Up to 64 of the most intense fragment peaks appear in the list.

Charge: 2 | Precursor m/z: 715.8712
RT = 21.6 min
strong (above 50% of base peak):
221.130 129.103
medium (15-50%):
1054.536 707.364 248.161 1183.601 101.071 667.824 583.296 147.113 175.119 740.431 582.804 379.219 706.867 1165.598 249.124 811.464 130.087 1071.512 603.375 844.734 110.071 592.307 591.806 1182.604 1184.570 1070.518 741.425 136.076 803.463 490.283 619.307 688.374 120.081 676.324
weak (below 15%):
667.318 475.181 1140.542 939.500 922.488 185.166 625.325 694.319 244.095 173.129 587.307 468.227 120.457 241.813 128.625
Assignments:
  147.113 y1
  248.161 y2
  490.283 y4
  603.375 y5
  740.431 y6
  811.464 y7
  1054.536 y9
  1182.604 y10
  591.806 y10++
  249.124 b2
  129.103 y1-H2O
  130.087 y1-NH3
  922.488 y8-NH3
  1165.598 y10-NH3
  582.804 y10-H2O++
  475.181 b4-NH3
  583.296 b10-H2O++
  221.130 a2
  706.867 prec-H2O++
  707.364 prec-NH3++
  101.071 Q immonium
  110.071 H immonium
  120.081 F immonium
  592.307 y10++ iso1
Candidates:
- TFQDQAHLEITK - almost certain, 99%
Modifications: none
Calculated mass: 1429.7201 Da
Explained intensity: 61%
Backbone bonds with an ion: 8 of 11
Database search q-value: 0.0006
Stretches of unproven order: T1-F2, D4-Q5, E9-I10

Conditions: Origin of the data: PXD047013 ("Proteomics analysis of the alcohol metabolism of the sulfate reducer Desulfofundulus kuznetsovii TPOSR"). The origin of the sample is Desulfofundulus sp. TPOSR. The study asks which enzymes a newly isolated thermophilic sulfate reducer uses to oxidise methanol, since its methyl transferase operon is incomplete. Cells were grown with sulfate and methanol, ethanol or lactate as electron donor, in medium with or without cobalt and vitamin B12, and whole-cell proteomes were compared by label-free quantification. Cleaved with trypsin. The instrument was Orbitrap Exploris 480, and the fragmentation method was HCD.